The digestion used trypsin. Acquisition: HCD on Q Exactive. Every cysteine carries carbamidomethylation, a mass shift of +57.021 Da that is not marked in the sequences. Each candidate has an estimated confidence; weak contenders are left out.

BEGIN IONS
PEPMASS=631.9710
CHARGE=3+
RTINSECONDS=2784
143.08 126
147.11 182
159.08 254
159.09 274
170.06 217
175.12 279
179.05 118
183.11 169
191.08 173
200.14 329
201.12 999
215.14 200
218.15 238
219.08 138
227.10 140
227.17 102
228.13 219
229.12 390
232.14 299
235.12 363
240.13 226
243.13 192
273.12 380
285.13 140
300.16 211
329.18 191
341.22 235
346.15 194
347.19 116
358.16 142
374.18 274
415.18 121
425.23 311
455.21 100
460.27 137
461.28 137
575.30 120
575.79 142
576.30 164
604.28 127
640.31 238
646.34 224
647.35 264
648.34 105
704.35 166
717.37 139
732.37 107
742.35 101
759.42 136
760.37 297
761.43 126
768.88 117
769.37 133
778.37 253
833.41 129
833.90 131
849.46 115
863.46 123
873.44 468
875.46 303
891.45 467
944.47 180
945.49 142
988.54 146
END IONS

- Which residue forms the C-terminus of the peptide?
  Arginine (R).

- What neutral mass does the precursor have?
  The calculation (m/z − 1.00728) × 3 returns 1892.891 Da.

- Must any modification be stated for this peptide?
  No modifications to list.

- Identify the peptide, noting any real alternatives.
  DLEEKEWDLEEFRR
Reliability: 0.99

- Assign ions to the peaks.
  159.09 is imm. W, 175.12 is y1, 201.12 is a2, 229.12 is b2, 358.16 is b3, 425.23 is y6++, 575.79 is y8++, 640.31 is y9++, 704.35 is y10++, 760.37 is y11-NH3++, 768.88 is y11++, 849.46 is y6

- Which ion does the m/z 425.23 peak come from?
  m/z 425.23 represents y6++, namely the last 6 residues (LEEFRR), charge 2+.